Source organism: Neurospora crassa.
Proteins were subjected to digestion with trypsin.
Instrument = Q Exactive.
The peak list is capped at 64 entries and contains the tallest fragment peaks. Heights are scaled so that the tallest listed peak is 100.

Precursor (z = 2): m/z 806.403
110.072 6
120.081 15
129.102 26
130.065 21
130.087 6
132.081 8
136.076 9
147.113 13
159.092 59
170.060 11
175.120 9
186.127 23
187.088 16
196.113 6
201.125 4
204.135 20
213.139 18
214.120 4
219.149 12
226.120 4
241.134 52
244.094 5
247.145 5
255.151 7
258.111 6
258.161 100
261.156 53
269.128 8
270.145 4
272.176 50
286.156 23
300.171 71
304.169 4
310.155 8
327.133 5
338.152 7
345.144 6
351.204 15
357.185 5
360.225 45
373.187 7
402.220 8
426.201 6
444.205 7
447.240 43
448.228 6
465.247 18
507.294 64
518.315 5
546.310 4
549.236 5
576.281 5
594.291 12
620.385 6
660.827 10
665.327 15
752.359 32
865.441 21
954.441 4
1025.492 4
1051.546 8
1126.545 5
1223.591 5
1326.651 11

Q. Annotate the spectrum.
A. y1 +K = 147.113, y2 +G = 204.135, y3 +F = 351.204, y4 +N = 465.247, y5 +E = 594.291, y6 +A = 665.327, y7 +S = 752.359, y8 +I = 865.441, y10 +SV = 1051.546, y13 +SST = 1326.651, b2 +WV = 286.156, b3 +S = 373.187, y1-18 = 129.102, y1-17 = 130.087, y5-18 = 576.281, a2 = 258.161, imm(F) = 120.081, imm(W) = 159.092

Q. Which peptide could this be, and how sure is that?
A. {"WVSSTSVISAENFGK": "99%"}

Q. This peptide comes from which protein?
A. Cyclin-dependent protein kinase regulator pho80 (NCU01739, Q1K5S3), residues 90 to 104.

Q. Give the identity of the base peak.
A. The ion observed at m/z 258.161 is a2. It represents the first 2 residues (WV), charge 1+, minus CO.